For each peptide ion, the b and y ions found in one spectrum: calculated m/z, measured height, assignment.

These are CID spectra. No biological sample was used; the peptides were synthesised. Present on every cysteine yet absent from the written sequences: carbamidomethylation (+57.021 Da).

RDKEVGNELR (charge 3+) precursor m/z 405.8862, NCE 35
    {175.119, 12%} y1
    {200.619, 4%} b3++
    {265.140, 12%} b4++
    {266.148, 2%} y4++
    {272.135, 19%} b2
    {288.203, 21%} y2
    {294.659, 1%} y5++
    {314.674, 23%} b5++
    {343.185, 9%} b6++
    {344.193, 8%} y6++
    {400.230, 100%} b3
    {417.246, 23%} y3
    {464.728, 4%} b8++
    {472.762, 6%} y8++
    {521.270, 5%} b9++
    {529.273, 15%} b4
    {530.275, 9%} y9++
    {531.289, 20%} y4
    {588.310, 58%} y5
    {628.341, 3%} b5
    {685.363, 3%} b6
    {687.378, 10%} y6

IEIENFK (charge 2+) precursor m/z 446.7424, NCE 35
    {243.134, 45%} b2
    {356.218, 3%} b3
    {408.224, 3%} y3
    {537.267, 12%} y4
    {650.351, 100%} y5
    {779.393, 12%} y6

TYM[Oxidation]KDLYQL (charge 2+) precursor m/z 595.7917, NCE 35
    {260.160, 7%} y2
    {265.118, 10%} b2
    {412.154, 3%} b3
    {423.224, 9%} y3
    {463.736, 8%} y7++
    {466.215, 6%} b7++
    {530.244, 100%} b8++
    {536.308, 3%} y4
    {540.249, 3%} b4
    {545.268, 6%} y8++
    {651.335, 2%} y5
    {655.276, 2%} b5
    {768.360, 16%} b6
    {779.430, 9%} y6
    {926.465, 35%} y7
    {931.423, 31%} b7
    {1059.482, 4%} b8

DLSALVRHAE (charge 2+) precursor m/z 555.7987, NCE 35
    {219.098, 7%} y2
    {229.118, 14%} b2
    {316.150, 6%} b3
    {356.156, 11%} y3
    {362.709, 8%} y6++
    {378.224, 1%} b7++
    {387.187, 11%} b4
    {398.227, 15%} y7++
    {441.743, 100%} y8++
    {446.754, 46%} b8++
    {482.272, 57%} b9++
    {498.285, 38%} y9++
    {500.271, 18%} b5
    {512.258, 47%} y4
    {599.340, 5%} b6
    {611.326, 59%} y5
    {724.410, 44%} y6
    {755.441, 26%} b7
    {795.447, 26%} y7
    {882.479, 39%} y8
    {892.500, 20%} b8
    {963.537, 2%} b9

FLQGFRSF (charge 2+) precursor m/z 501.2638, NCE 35
    {166.086, 3%} y1
    {253.118, 6%} y2
    {261.160, 33%} b2
    {371.188, 49%} y6++
    {389.218, 22%} b3
    {409.219, 11%} y3
    {418.724, 5%} b7++
    {427.730, 6%} y7++
    {446.240, 4%} b4
    {556.288, 11%} y4
    {593.308, 3%} b5
    {613.309, 99%} y5
    {741.368, 100%} y6
    {749.409, 9%} b6
    {836.441, 5%} b7
    {854.452, 3%} y7

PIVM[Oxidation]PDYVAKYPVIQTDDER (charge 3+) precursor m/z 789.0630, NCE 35
    {304.162, 21%} y2
    {310.213, 5%} b3
    {419.188, 3%} y3
    {438.707, 1%} y7++
    {457.248, 19%} b4
    {488.241, 1%} y8++
    {534.215, 2%} y4
    {536.767, 16%} y9++
    {565.799, 2%} b10++
    {618.299, 23%} y10++
    {635.263, 10%} y5
    {647.331, 34%} b11++
    {669.328, 6%} b6
    {682.346, 4%} y11++
    {695.857, 2%} b12++
    {717.865, 6%} y12++
    {745.392, 10%} b13++
    {763.322, 15%} y6
    {767.399, 4%} y13++
    {801.934, 3%} b14++
    {832.391, 6%} b7
    {848.931, 13%} y14++
    {865.963, 5%} b15++
    {876.406, 19%} y7
    {906.444, 3%} y15++
    {916.487, 2%} b16++
    {931.459, 14%} b8
    {954.971, 100%} y16++
    {974.000, 6%} b17++
    {975.474, 10%} y8
    {1002.496, 20%} b9
    {1028.488, 31%} y17++
    {1031.514, 53%} b18++
    {1072.527, 92%} y9
    {1078.022, 57%} y18++
    {1096.035, 2%} b19++
    {1130.591, 18%} b10
    {1134.564, 4%} y19++
    {1235.590, 20%} y10
    {1293.655, 6%} b11
    {1363.685, 2%} y11
    {1434.722, 1%} y12

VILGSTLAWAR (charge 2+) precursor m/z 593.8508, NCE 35
    {175.119, 1%} y1
    {213.160, 21%} b2
    {246.156, 10%} y2
    {326.244, 10%} b3
    {383.265, 6%} b4
    {432.235, 29%} y3
    {470.297, 13%} b5
    {487.775, 59%} y9++
    {503.272, 36%} y4
    {544.317, 6%} y10++
    {571.345, 8%} b6
    {616.357, 15%} y5
    {684.429, 14%} b7
    {717.404, 16%} y6
    {755.466, 16%} b8
    {804.436, 17%} y7
    {861.458, 57%} y8
    {941.545, 9%} b9
    {974.542, 100%} y9
    {1012.583, 4%} b10

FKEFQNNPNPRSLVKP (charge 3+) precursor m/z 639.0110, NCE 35
    {276.171, 3%} b2
    {405.213, 2%} b3
    {504.303, 2%} y9++
    {552.282, 2%} b4
    {561.325, 2%} y10++
    {618.346, 2%} y11++
    {682.376, 3%} y12++
    {755.910, 8%} y13++
    {786.900, 5%} b13++
    {796.504, 2%} y7
    {820.431, 23%} y14++
    {836.434, 45%} b14++
    {900.481, 100%} b15++
    {908.426, 2%} b7
    {910.547, 1%} y8